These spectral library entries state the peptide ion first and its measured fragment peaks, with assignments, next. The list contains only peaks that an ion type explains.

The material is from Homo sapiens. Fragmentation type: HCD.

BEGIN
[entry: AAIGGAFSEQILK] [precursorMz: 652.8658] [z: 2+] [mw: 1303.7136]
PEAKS
101.072: 59 immonium Q
102.056: 35 immonium E
115.087: 138 a2
120.081: 176 immonium F
129.102: 85 y1-H2O
130.087: 46 y1-NH3
143.082: 125 b2
143.118: 38 int IG-CO
147.113: 130 y1
157.134: 120 int AI-CO
171.113: 68 int IG
185.129: 95 int AI
186.088: 49 int GGA
214.156: 44 int QI-CO
228.134: 73 int IGG
235.108: 42 int FS
242.150: 56 int QI
256.166: 47 b3
260.197: 98 y2
299.172: 168 int AIGG
313.188: 41 b4
345.141: 63 int SEQ
373.283: 56 y3
458.226: 43 int SEQI
492.210: 37 int FSEQ
501.339: 79 y4
630.384: 61 y5
717.414: 237 y6
864.483: 326 y7
935.520: 113 y8
992.541: 300 y9
1032.545: 38 y10-NH3
1049.563: 999 y10
1162.651: 62 y11
END
Reliability: near certain, 99%

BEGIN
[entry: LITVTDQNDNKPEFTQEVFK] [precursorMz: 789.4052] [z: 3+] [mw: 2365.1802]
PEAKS
101.071: 98 immonium Q
120.081: 271 immonium F
129.102: 298 y1-H2O
130.086: 148 y1-NH3
147.113: 302 y1
173.129: 286 int TV-CO
183.113: 44 int TV-H2O
197.129: 104 y3++
199.181: 999 a2
201.123: 284 int TV
215.139: 45 int IT
227.176: 410 b2
294.181: 245 y2
310.213: 250 b3-H2O
316.150: 43 int VTD
328.224: 147 b3
345.141: 50 int TDQ
393.250: 52 y3
409.280: 99 b4-H2O
473.166: 42 int DQND
732.317: 56 int PEFTQE
751.398: 43 y6
783.733: 45 precursor-NH3+++
798.389: 51 y13++
853.903: 124 y14-NH3++
862.420: 157 y14++
919.932: 148 y15++
961.942: 52 y16-NH3++
970.456: 551 y16++
1019.992: 197 y17++
1061.506: 60 y18-H2O++
1062.006: 111 y18-NH3++
1070.513: 623 y18++
1124.564: 783 y9
1252.653: 101 y10
1366.692: 113 y11
END
Reliability: near certain, 99%

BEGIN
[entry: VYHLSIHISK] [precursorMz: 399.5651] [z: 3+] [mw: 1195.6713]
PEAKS
110.072: 647 immonium H
129.103: 759 y1-H2O
130.087: 127 y1-NH3
136.076: 999 immonium Y
147.113: 190 y1
173.129: 103 int LS-CO
183.113: 49 int LS-H2O
201.124: 176 int LS
216.135: 143 y2-H2O
223.156: 262 int HL-CO
234.145: 335 y2
235.145: 848 a2
251.151: 498 int HL
263.139: 121 b2
273.135: 54 int YH-CO
301.130: 352 int YH
320.173: 75 int HLS-H2O
338.183: 183 int HLS
347.230: 252 y3
382.190: 56 b3-H2O
414.217: 77 int YHL
451.267: 177 int HLSI
467.780: 116 y8++
484.291: 135 y4
597.376: 70 y5
684.405: 330 y6
797.491: 247 y7
END
Reliability: near certain, 99%

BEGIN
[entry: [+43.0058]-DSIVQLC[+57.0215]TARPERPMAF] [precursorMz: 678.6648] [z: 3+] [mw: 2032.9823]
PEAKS
201.122: 25 int SI
228.061: 49 b2-H2O
228.133: 39 int VQ
246.071: 134 b2
331.160: 59 a3
341.145: 190 b3-H2O
359.155: 194 b3
458.223: 55 b4
502.255: 20 y8++
537.777: 19 y9++
588.301: 43 y10++
621.313: 22 y5
668.317: 183 y11++
716.341: 17 y12-NH3++
724.859: 274 y12++
779.886: 33 y13-H2O++
780.376: 82 y13-NH3++
788.888: 679 y13++
838.421: 999 y14++
847.411: 72 y7
894.965: 61 y15++
938.479: 85 y16++
END
Reliability: near certain, 99%

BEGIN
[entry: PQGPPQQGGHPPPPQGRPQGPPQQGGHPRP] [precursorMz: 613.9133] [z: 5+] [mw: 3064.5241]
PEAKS
101.071: 141 immonium Q
110.072: 343 immonium H
127.087: 386 int GP-CO
155.082: 274 int GP
195.113: 98 int PP
198.124: 235 a2
226.119: 630 b2
283.140: 206 b3
369.225: 362 y3
478.740: 125 y9-NH3++
492.736: 209 b10++
506.284: 317 y4
563.305: 144 y5
597.640: 109 y17+++
620.327: 621 y6
629.995: 615 y18+++
662.345: 362 y19+++
666.001: 890 b20+++
694.696: 739 y20+++
731.357: 180 y7-NH3
748.385: 396 y7
773.387: 136 b23+++
778.392: 93 y23+++
847.411: 105 b9
895.963: 337 y17++
896.117: 398 y26+++
896.456: 999 y26+++ isotope
944.489: 412 y18++
973.495: 133 y9
984.462: 281 b10
993.013: 271 y19++
1041.541: 492 y20++
END
Reliability: near certain, 99%